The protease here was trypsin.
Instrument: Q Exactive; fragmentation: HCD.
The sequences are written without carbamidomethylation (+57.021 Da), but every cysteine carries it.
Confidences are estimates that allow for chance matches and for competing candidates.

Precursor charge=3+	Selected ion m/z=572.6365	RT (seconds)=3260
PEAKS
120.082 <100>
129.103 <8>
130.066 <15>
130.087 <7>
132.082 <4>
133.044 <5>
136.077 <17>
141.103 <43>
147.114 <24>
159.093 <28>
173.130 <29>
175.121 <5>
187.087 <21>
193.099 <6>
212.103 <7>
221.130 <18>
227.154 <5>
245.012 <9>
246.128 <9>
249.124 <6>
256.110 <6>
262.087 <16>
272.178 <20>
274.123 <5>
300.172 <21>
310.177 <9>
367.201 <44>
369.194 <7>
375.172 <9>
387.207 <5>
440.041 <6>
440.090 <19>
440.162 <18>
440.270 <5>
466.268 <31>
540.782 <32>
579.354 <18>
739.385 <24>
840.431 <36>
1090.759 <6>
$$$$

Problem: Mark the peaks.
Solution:
| m/z | ion |
|---|---|
| 120.08 | Imm-F |
| 129.10 | y1-H2O |
| 130.09 | y1-NH3 |
| 133.04 | Imm-C(cam) |
| 136.08 | Imm-Y |
| 147.11 | y1 |
| 159.09 | Imm-W |
| 221.13 | internal TF-CO |
| 246.13 | internal CL-CO |
| 249.12 | internal TF |
| 262.09 | internal TC |
| 272.18 | a2 |
| 274.12 | internal CL |
| 300.17 | b2 |
| 310.18 | y2 |
| 367.20 | y3 |
| 369.19 | b3-H2O |
| 375.17 | internal TCL |
| 387.21 | b3 |
| 466.27 | y4 |
| 579.35 | y5 |
| 739.39 | y6 |
| 840.43 | y7 |

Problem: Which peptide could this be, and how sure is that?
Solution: LWSLQTFTCLVGYK
Conf.: 0.99

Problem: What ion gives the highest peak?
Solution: At m/z 120.082 the ion is Imm-F, which denotes the immonium ion of phenylalanine.